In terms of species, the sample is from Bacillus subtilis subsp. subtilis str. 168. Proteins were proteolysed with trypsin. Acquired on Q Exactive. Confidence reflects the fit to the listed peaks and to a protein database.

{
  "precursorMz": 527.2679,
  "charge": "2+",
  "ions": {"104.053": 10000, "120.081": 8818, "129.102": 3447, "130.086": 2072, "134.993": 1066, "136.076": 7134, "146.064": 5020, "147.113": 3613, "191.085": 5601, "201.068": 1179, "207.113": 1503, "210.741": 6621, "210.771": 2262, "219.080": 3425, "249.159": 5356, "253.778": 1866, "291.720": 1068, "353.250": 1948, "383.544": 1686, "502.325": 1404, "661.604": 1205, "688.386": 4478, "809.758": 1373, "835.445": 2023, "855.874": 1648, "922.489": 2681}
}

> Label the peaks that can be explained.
[(147.113, "y(1)"), (502.325, "y(4)"), (688.386, "y(6)"), (835.445, "y(7)"), (922.489, "y(8)"), (219.080, "b(2)"), (129.102, "y(1)-H2O"), (130.086, "y(1)-NH3"), (201.068, "b(2)-H2O"), (191.085, "a(2)"), (104.053, "Imm-M"), (120.081, "Imm-F")]

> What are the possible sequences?
MSFGELELK
Reliability: 99%
Not ruled out: none in contention

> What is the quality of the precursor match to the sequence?
From the calculated m/z, 527.2679, an error of 0.0 ppm follows.

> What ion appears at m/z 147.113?
It is y(1) at m/z 147.113: the last residue (K), charge 1+.

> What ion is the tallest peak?
Assignment for m/z 104.053: Imm-M, i.e. the immonium ion of methionine.

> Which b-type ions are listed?
b2.